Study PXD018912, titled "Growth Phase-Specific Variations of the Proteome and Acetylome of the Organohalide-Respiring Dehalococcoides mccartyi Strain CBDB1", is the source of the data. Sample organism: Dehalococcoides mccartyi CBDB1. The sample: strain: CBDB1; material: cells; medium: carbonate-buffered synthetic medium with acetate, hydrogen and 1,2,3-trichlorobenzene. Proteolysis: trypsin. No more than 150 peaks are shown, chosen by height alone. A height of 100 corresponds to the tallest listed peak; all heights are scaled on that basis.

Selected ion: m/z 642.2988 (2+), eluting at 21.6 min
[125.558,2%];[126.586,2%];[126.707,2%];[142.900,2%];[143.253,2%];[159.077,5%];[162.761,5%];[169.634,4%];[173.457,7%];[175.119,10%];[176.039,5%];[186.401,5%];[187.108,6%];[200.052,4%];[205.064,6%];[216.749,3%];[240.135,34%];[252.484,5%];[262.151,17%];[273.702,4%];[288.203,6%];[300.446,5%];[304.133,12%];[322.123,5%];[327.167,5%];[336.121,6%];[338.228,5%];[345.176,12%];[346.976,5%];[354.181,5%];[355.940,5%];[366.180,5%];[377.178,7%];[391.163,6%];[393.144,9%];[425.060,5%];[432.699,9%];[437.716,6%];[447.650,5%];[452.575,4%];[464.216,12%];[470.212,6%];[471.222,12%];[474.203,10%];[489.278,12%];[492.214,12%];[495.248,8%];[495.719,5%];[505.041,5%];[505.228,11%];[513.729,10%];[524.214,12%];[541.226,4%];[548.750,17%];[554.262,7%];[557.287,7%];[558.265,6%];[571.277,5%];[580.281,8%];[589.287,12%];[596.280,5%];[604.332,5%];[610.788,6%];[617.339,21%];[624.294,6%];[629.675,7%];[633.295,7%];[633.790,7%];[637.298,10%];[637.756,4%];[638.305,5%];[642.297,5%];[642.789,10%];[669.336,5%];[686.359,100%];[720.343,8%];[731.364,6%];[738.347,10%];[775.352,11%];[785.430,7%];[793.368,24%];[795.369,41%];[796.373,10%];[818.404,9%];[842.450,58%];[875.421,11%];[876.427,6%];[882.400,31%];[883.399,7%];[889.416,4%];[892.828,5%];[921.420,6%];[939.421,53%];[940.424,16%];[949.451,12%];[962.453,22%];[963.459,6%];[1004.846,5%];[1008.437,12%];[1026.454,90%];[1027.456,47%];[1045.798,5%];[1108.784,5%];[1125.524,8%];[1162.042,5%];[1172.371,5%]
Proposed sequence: GTVSGSGTIM[Oxidation]DSR
Certainty: almost certain
Other contenders: none close
Modifications: oxidation on M10
Molecular formula: C49H86N16O22S
Monoisotopic mass: 1282.5823 Da
Precursor error: +0.6 ppm
Backbone bonds with an ion: 11 of 12
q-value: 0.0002
Source protein: Serine protease, DegP (cbdbA1217, A0A916NVM3)
Residues: 113-125
Neutral mass: 1282.583 Da
Residues whose order the peaks leave open: G1-T2
Assignments:
m/z 1026.454: y10
m/z 939.421: y9
m/z 1027.456: y10 13C
m/z 795.369: y7
m/z 240.135: b3-H2O
m/z 882.400: y8
m/z 962.453: y10-CH4SO
m/z 262.151: y2
m/z 940.424: y9 13C
m/z 345.176: b4
m/z 1008.437: y10-H2O
m/z 524.214: y4
m/z 471.222: b6-H2O
m/z 875.421: y9-CH4SO
m/z 796.373: y7 13C
m/z 175.119: y1
m/z 513.729: y10 2+
m/z 738.347: y6
m/z 637.298: y5
m/z 432.699: y8-H2O 2+
m/z 818.404: y8-CH4SO
m/z 720.343: y6-H2O
m/z 1125.524: y11
m/z 883.399: y8 13C
m/z 554.262: y11-H2O 2+
m/z 633.295: parent-H2O 2+
m/z 377.178: y3
m/z 470.212: y9 2+
m/z 963.459: y10-CH4SO 13C
m/z 921.420: y9-H2O
m/z 876.427: y9-CH4SO 13C
m/z 638.305: y5 13C
m/z 159.077: b2
m/z 642.297: parent 2+
m/z 327.167: b4-H2O
m/z 889.416: b10-H2O